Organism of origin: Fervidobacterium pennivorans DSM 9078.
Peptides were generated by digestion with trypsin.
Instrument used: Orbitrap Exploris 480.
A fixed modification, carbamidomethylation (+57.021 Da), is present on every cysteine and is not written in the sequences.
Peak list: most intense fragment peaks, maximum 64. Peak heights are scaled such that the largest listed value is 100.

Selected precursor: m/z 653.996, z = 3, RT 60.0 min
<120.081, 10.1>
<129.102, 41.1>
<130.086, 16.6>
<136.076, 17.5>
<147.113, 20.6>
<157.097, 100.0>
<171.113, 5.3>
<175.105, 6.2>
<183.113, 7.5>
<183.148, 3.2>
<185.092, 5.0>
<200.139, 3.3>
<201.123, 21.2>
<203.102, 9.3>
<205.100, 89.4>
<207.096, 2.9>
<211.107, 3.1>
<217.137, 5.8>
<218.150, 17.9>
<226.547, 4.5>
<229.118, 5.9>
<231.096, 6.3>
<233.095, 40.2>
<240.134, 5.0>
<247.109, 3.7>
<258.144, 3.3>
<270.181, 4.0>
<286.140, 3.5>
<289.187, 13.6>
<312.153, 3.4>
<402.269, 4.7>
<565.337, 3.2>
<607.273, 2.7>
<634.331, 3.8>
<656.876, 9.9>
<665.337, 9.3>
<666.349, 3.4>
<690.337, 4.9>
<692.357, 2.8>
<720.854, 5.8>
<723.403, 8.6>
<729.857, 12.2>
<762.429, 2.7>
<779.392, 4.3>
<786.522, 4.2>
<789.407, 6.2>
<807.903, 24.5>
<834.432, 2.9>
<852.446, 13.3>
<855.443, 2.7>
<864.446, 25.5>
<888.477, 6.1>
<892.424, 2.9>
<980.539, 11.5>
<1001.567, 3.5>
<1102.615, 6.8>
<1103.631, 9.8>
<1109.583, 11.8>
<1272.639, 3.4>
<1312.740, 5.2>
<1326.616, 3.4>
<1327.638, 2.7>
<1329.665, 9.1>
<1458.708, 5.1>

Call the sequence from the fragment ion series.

The neutral mass calculated from the precursor m/z 653.996 and charge 3+ is 1958.966 Da.

y series | from C-terminus | start H2O + H+ (19.018):
y1 147.113: +128.095 = K
y2 218.150: +71.037 = A
y3 289.187: +71.037 = A
y4 402.269: +113.082 = L/I
y5 565.337: +163.068 = Y
y7 723.403: +158.066 = a gap that may be A + S, or G + T (this step gives no order)
y8 852.446: +129.043 = E
y9 980.539: +128.093 = K
y10 1109.583: +129.044 = E
y11 1272.639: +163.056 = Y
y12 1329.665: +57.026 = G
y13 1458.708: +129.043 = E
From the final y ion to the whole peptide (MH+): 501.27 = a stretch of undetermined residues

What the steps support is <501.27>EGYEKE<158.066>YLAAK; they leave the rest open. L is written for L/I.

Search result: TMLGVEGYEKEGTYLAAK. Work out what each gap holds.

501.27 = TMLGV (calculated 501.262)
158.066 = GT (calculated 158.069)
Total: 1958.966 Da calculated, 1958.966 Da from the precursor.

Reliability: secure, 99%
Ions assigned: int. GV 157.097, a2 205.100, y1-H2O 129.102, b2 233.095, y16^2 864.446, y15^2 807.903, y2-NH3 201.123, y1 147.113, y2 218.150, immonium Y 136.076, y1-NH3 130.086, y3 289.187, y8 852.446, y13^2 729.857, y10 1109.583, y9 980.539, y12^2 665.337, y12 1329.665, y7 723.403, int. VE 229.118, y13-H2O^2 720.854, int. LG 171.113, y13 1458.708, int. EK-H2O 240.134, y4 402.269, y14^2 779.392, int. LGV 270.181, int. GVE 286.140, y11 1272.639, int. EK 258.144, y2-H2O 200.139, y5 565.337, int. VE-H2O 211.107, y8-H2O 834.432, y16-H2O^2 855.443